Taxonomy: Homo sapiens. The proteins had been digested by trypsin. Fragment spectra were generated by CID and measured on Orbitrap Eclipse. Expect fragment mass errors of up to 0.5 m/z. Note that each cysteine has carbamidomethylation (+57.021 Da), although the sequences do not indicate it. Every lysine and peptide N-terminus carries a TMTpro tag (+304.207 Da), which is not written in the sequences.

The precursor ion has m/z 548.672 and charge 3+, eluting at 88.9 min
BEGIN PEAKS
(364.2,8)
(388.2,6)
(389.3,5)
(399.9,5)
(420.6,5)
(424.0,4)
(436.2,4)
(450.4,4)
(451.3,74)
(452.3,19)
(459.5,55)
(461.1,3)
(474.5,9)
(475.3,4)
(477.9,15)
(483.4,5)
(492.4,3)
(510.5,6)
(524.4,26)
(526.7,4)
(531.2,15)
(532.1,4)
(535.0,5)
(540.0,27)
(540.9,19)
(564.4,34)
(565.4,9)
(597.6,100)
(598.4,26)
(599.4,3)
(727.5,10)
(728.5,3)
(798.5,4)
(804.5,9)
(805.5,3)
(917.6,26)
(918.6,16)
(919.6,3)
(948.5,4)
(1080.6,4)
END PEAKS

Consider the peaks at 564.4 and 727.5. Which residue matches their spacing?
Gap 163.1: tyrosine (Y), residue mass 163.1.

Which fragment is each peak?
451.3 = y1 +K, 564.4 = y2 +L, 727.5 = y3 +Y, 364.2 = y3^2, 804.5 = b4, 917.6 = b5 +L, 459.5 = b5^2, 1080.6 = b6 +Y, 597.6 = b7^2 +L, 450.4 = b5-H2O^2, 452.3 = y1 isotope, 565.4 = y2 isotope, 728.5 = y3 isotope, 805.5 = b4 isotope, 918.6 = b5 isotope

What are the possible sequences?
LAWELYLK
Assignment confidence: 0.98
Runners-up: none